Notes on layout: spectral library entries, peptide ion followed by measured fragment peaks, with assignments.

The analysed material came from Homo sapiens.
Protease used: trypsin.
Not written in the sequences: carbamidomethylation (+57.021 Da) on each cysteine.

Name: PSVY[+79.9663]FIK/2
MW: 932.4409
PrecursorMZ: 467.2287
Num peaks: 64
284.162 10 b(3)
341.086 10
363.150 7
368.196 7
391.104 9
407.265 35 y(3)
427.240 21
430.135 44 internal-SVY[+79.9663]
430.144 21
430.153 9
440.119 9
458.132 8
458.216 7 precursor-H2O++
462.179 5
476.195 8
490.179 18
499.194 14 a(4)
499.248 13
509.181 13 b(4)-H2O
527.191 73 b(4)
527.214 8
549.209 17
570.332 6
575.192 4
576.268 6
577.192 9
577.206 77 internal-SVY[+79.9663]F
587.200 9
591.243 9
632.455 7
646.263 29 a(5)
646.281 18
647.267 39
650.294 67 y(4)
650.315 10
656.243 8 b(5)-H2O
656.253 7
663.303 8
674.259 28 b(5)
674.288 8
675.271 11
691.292 10
708.307 7
743.350 10
749.362 15 y(5)
749.373 13
750.369 23
752.563 5
759.344 11
759.352 8
760.357 8
767.411 7
805.356 5
818.386 7 y(6)-H2O
835.698 6
836.397 100 y(6)
836.416 11
836.426 7
837.263 5
837.431 10
838.417 5
846.378 10
846.389 9
865.389 9
Estimated confidence: confident, 99%